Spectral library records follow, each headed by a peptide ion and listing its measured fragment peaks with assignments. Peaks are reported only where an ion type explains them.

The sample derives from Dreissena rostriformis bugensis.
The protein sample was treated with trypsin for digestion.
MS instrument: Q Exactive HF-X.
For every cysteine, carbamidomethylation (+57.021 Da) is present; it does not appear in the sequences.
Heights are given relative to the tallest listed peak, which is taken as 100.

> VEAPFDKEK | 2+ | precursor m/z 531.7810
102.055 11 immonium E
120.081 13 immonium F
129.102 45 y1-H2O+
130.087 9 y1-NH3+
147.113 16 y1+
201.124 73 a2+
229.119 100 b2+
300.156 11 b3+
360.157 13 int(PFD)
382.203 37 y6++
404.254 13 y3+
417.722 16 y7++
488.252 13 int(PFDK)
519.280 13 y4+
617.296 12 int(PFDKE)
666.346 14 y5+
763.400 58 y6+
963.477 14 y8+
Chance of being right: 90%

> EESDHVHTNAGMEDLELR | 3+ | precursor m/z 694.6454
102.055 31 a1+
110.071 69 immonium H
158.092 19 y1-NH3+
175.119 70 y1+
216.097 23 int(TN)
231.097 45 a2+
237.134 19 int(HV)
241.082 24 b2-H2O+
243.134 19 int(LE)
288.203 75 y2+
408.665 21 b7-H2O++
417.247 20 y3+
530.332 66 y4+
551.728 23 b10-H2O++
580.245 35 b11-H2O++
580.739 25 b11-NH3++
645.357 80 y5+
756.395 20 y6-H2O+
774.399 93 y6+
905.442 44 y7+
962.459 100 y8+
1033.499 53 y9+
1130.522 24 y10-NH3+
1147.537 33 y10+
Chance of being right: 99%

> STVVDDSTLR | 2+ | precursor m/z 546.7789
158.093 25 y1-NH3+
161.092 17 a2+
171.077 20 b2-H2O+
175.119 100 y1+
189.087 27 b2+
270.145 35 b3-H2O+
288.202 18 y2+
476.285 27 y4+
591.309 28 y5+
706.334 47 y6+
805.405 56 y7+
904.478 21 y8+
Chance of being right: 99%

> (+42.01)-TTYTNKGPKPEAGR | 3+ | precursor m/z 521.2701
102.055 26 immonium E
116.071 17 a1+
136.076 100 immonium Y
144.066 14 b1+
175.119 52 y1+
227.103 32 b2-H2O+
303.179 19 y3+
470.274 19 y9++
527.294 20 y10++
529.273 71 y5+
577.818 78 y11++
659.349 41 y12++
709.871 26 y13++
754.422 24 y7+
811.443 56 y8+
Chance of being right: 99%